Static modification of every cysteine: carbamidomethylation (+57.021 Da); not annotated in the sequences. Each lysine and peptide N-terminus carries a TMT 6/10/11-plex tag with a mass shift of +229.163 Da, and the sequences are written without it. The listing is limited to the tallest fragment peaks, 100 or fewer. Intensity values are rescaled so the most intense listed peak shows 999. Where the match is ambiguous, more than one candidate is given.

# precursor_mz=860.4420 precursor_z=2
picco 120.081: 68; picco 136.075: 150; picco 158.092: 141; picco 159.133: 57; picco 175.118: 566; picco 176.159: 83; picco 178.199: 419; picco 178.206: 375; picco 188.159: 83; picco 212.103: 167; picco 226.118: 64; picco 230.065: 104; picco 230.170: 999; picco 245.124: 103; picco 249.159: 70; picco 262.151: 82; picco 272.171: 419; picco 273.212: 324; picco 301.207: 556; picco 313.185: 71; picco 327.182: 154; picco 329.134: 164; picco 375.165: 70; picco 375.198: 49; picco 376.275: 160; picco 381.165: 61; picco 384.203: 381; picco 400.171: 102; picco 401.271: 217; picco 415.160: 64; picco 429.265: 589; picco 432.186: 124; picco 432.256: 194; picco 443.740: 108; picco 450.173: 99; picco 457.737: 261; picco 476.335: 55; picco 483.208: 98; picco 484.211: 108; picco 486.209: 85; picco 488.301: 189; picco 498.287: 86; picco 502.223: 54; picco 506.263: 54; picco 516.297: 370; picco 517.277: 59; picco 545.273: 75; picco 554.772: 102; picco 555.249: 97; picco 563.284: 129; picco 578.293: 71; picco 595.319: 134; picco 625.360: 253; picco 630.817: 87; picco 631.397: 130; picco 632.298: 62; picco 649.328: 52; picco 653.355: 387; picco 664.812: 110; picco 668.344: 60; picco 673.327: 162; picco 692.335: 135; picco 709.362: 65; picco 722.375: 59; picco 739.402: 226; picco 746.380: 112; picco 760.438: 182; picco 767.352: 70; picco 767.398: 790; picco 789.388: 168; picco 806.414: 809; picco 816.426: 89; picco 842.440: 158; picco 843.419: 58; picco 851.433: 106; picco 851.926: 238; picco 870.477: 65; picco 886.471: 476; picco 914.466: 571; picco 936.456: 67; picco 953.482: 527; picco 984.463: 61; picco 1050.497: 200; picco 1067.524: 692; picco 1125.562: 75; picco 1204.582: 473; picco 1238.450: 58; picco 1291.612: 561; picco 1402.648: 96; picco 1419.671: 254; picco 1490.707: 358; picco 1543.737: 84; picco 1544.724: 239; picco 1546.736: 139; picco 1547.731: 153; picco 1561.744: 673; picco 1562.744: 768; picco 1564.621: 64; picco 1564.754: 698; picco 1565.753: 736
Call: AQSHNFPNYGLSR (prob. 99%)
Mods: only the fixed ones
Monoisotopic mass: 1718.8692 Da
Precursor error: +0.2 ppm
Cleavages seen: 12 of 12
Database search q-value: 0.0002
Residues the ladder does not order: none
Fragment assignments: 120.08 (immonium F), 136.08 (immonium Y), 158.09 (y1-NH3), 175.12 (y1), 212.10 (PN internal), 230.17 (intact tag), 245.12 (y2-NH3), 262.15 (y2), 273.21 (a1), 301.21 (b1), 375.17 (PNY internal), 401.27 (a2), 429.27 (b2), 432.19 (PNYG internal), 432.26 (y4), 457.74 (b6^2), 486.21 (SHNF internal), 488.30 (a3), 498.29 (b3-H2O), 506.26 (b7^2), 516.30 (b3), 545.27 (PNYGL internal), 554.77 (b8-NH3^2), 563.28 (b8^2), 578.29 (y5-NH3), 595.32 (y5), 625.36 (a4), 632.30 (PNYGLS internal), 653.36 (b4), 664.81 (b10-NH3^2), 673.33 (b10^2), 692.34 (y6-NH3), 709.36 (y6), 739.40 (a5), 767.40 (b5), 789.39 (y7-NH3), 806.41 (y7), 851.43 (prec-H2O^2), 851.93 (prec-NH3^2), 886.47 (a6), 914.47 (b6), 936.46 (y8-NH3), 953.48 (y8), 1050.50 (y9-NH3), 1067.52 (y9), 1125.56 (b8), 1204.58 (y10), 1291.61 (y11), 1402.65 (y12-NH3), 1419.67 (y12)

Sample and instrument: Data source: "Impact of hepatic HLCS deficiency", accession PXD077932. The biological source of the sample is Mus musculus. Conditions of this sample: run type: fraction series; material: liver; genotype: Hlcs floxed; time: 24 h fasted; tmt mix: eGFP-injected control and iCre-injected Hlcs liver knockout; fraction: 13. Enzyme used for proteolysis: trypsin. The instrument in this experiment was Orbitrap Fusion Lumos; ions were fragmented by HCD.